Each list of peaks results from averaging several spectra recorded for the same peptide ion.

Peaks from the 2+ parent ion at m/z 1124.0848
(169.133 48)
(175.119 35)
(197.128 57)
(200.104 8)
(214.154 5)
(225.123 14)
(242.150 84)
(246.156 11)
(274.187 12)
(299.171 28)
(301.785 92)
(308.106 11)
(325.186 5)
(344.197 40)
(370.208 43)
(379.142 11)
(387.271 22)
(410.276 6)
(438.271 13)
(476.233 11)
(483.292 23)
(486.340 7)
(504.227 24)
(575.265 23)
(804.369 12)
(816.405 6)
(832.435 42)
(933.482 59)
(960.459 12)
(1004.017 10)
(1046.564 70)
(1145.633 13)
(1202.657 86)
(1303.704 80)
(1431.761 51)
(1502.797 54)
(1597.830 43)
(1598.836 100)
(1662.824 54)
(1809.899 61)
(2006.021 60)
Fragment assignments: {"169.133": "int(PV-28)", "175.119": "y1", "197.128": "int(PV)", "200.104": "int(AQ)", "214.154": "a2", "225.123": "b2-17", "242.150": "b2", "274.187": "y2", "308.106": "int(FC[Carbamidomethyl])", "325.186": "int(QPV)", "344.197": "int(PVF)", "379.142": "int(FC[Carbamidomethyl]A)", "387.271": "y3", "410.276": "a4", "438.271": "b4", "486.340": "y4", "504.227": "int(PVFC[Carbamidomethyl])", "575.265": "int(PVFC[Carbamidomethyl]A)", "816.405": "b7", "832.435": "y7", "933.482": "y8", "1046.564": "y9", "1145.633": "y10", "1202.657": "y11", "1303.704": "y12", "1431.761": "y13", "1502.797": "y14", "1662.824": "y15", "1809.899": "y16", "2006.021": "y18"}
Leading candidate: IQPVFC[Carbamidomethyl]AQTGVLTGC[Carbamidomethyl]EVLVR
Estimated confidence: 0.99
Monoisotopic mass: 2246.1551 Da | Intensity explained: 73% | Taxon: Escherichia coli | Order taken from the database: I1-Q2, P3-V4, G14-E16

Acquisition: The sample comes from Escherichia coli. Spectra were acquired by HCD fragmentation.